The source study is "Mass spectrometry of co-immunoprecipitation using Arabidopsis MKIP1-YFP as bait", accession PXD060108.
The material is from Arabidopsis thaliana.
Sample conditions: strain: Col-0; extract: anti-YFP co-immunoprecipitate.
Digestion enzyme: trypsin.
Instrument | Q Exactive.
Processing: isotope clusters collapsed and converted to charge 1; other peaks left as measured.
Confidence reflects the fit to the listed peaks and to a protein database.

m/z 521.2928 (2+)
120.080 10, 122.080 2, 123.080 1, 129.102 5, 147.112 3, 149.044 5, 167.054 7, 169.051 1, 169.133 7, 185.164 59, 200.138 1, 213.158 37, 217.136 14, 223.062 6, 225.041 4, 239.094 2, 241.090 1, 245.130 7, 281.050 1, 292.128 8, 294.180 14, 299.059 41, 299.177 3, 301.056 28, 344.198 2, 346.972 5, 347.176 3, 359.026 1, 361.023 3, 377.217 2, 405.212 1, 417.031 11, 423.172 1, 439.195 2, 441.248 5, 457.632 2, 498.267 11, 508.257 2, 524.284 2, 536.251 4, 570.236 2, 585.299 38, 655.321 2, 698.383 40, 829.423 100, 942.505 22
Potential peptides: {"VLMLSGFFK": 0.99}
Calculated monoisotopic mass: 1040.5729 Da | Error: -1.8 ppm | Bonds covered: 8 of 8 | Precursor neutral mass: 1040.571 Da
Peak labels:
147.112: y1
294.180: y2
441.248: y3
498.267: y4
585.299: y5
698.383: y6
829.423: y7
942.505: y8
213.158: b2
344.198: b3
129.102: y1-H2O
185.164: a2
217.136: internal LM-CO
245.130: internal LM
292.128: internal SGF
405.212: internal LSGF
439.195: internal SGFF
120.080: imm F